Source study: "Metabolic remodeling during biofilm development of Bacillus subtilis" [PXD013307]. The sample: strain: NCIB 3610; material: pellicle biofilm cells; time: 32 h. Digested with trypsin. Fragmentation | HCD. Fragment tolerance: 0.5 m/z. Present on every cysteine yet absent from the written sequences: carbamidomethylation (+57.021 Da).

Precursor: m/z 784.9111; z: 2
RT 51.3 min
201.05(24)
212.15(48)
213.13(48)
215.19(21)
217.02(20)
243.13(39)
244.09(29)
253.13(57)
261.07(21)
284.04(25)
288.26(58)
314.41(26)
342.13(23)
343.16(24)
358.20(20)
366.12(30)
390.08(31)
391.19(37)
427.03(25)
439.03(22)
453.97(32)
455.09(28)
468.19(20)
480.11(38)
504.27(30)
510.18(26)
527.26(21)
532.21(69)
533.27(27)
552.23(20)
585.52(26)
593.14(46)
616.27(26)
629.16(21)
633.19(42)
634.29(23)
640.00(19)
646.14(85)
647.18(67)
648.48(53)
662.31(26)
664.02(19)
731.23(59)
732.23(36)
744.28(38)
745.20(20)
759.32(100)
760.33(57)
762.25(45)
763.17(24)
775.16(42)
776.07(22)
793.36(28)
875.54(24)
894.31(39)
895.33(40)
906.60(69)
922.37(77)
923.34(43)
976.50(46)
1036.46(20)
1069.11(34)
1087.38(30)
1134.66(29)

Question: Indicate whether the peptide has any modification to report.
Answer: Yes. Modification(s): oxidation on M9.

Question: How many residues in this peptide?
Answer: The peptide is 14 residues long.

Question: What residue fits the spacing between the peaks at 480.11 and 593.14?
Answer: The match is leucine or isoleucine (L/I): gap 113.03, residue mass 113.08.

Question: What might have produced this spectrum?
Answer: DHINLSLLM[Oxidation]NQVGV (confidence 0.99)

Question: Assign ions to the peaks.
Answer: 976.50 y(9), 253.13 b(2), 366.12 b(3), 480.11 b(4), 593.14 b(5), 793.36 b(7), 906.60 b(8), 453.97 b(8) 2+, 527.26 b(9) 2+, 648.48 b(11) 2+, 662.31 b(6)-H2O, 1036.46 b(9)-NH3

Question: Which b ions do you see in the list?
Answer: b2, b3, b4, b5, b7, b8, b9 and b11.